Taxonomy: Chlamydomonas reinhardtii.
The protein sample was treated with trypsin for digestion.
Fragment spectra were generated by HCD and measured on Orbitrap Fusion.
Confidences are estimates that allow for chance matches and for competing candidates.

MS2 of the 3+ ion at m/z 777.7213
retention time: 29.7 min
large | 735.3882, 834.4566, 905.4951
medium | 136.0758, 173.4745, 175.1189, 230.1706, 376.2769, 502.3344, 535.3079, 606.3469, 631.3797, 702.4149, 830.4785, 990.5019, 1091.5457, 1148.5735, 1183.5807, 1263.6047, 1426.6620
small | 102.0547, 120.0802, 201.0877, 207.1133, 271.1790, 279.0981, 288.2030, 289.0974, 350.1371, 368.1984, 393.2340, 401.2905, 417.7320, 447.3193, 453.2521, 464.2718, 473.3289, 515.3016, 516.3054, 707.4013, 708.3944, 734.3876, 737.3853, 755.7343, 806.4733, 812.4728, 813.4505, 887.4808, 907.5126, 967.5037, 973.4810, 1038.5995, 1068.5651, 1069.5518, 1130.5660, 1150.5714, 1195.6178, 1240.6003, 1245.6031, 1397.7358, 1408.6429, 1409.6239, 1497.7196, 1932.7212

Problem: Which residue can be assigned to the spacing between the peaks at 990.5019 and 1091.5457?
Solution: A gap of 101.0438 fits threonine (T), residue mass 101.0477.

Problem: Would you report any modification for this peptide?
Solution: Yes, specifically a TMT 6/10/11-plex tag on the N-terminus and carbamidomethylation on C12.

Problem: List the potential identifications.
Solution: (+229.16)-YAAAEVAYDGTC(+57.02)QAETLLR, probability 99%

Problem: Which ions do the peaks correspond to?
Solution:
| m/z | ion |
|---|---|
| 735.3882 | b5 |
| 905.4951 | b7 |
| 834.4566 | b6 |
| 1148.5735 | y10 |
| 136.0758 | Imm-Y |
| 1263.6047 | y11 |
| 990.5019 | y8 |
| 702.4149 | y6 |
| 606.3469 | b4 |
| 830.4785 | y7 |
| 631.3797 | y5 |
| 502.3344 | y4 |
| 535.3079 | b3 |
| 175.1189 | y1 |
| 1426.6620 | y12 |
| 1091.5457 | y9 |
| 1183.5807 | b9 |
| 230.1706 | intact tag |
| 288.2030 | y2 |
| 1245.6031 | y11-H2O |
| 1130.5660 | y10-H2O |
| 813.4505 | y7-NH3 |
| 1068.5651 | b8 |
| 1408.6429 | y12-H2O |
| 401.2905 | y3 |
| 393.2340 | b1 |
| 289.0974 | internal C(+57.02)Q |
| 464.2718 | b2 |
| 102.0547 | Imm-E |
| 350.1371 | internal AYD |
| 1409.6239 | y12-NH3 |
| 279.0981 | internal YD |
| 1240.6003 | b10 |
| 887.4808 | b7-H2O |
| 201.0877 | internal AE |
| 973.4810 | y8-NH3 |
| 812.4728 | y7-H2O |
| 271.1790 | y2-NH3 |

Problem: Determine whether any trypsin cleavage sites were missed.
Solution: No missed cleavages.

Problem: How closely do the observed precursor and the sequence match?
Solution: The computed m/z is 777.7211; the error is therefore +0.2 ppm.

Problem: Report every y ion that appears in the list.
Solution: y1, y2, y3, y4, y5, y6, y7, y8, y9, y10, y11 and y12.